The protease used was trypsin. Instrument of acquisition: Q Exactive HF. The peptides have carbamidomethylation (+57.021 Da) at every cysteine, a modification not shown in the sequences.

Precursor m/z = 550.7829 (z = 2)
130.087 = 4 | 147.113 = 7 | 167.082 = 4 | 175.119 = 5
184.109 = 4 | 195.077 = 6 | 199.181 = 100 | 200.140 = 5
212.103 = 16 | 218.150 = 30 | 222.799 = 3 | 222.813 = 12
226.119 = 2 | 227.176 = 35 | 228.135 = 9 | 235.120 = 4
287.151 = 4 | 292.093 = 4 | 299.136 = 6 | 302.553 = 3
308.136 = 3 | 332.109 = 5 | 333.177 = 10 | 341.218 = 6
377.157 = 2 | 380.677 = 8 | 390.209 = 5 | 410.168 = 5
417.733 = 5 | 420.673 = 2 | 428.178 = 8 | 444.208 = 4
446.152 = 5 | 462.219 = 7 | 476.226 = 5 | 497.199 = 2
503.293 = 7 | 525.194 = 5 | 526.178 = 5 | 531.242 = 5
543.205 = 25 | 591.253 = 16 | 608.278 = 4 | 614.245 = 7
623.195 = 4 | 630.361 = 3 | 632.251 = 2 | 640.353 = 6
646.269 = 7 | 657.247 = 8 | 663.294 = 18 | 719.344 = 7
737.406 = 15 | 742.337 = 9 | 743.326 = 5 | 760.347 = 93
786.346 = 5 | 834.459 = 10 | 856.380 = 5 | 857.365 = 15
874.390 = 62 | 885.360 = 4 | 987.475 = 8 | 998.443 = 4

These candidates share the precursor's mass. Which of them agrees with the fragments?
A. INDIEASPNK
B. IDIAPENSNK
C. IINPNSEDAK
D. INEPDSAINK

(C)

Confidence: very strong, 99%
Annotated peaks:
y1	147.113
y2	218.150
y3	333.177
y4	462.219
y6	663.294
y7	760.347
y7++	380.677
y8	874.390
y9	987.475
b2	227.176
b3	341.218
y1-NH3	130.087
y2-H2O	200.140
y4-H2O	444.208
y5-H2O	531.242
y6-NH3	646.269
y7-H2O	742.337
y7-NH3	743.326
y8-H2O	856.380
y8-NH3	857.365
a2	199.181
internal NP-CO	184.109
internal NP	212.103
internal IN	228.135
internal PNS	299.136
internal SED	332.109
internal PNSE	428.178
internal NSED	446.152
internal PNSED	543.205
internal PNSEDA	614.245
Probably co-isolated: FRGDDKPPPHLGASR (3+, m/z 550.62): y1 175.119, y4 390.209, b4 476.226, y5 503.293, b5 591.253, y6 640.353, b6 719.344, y7 737.406, y8 834.459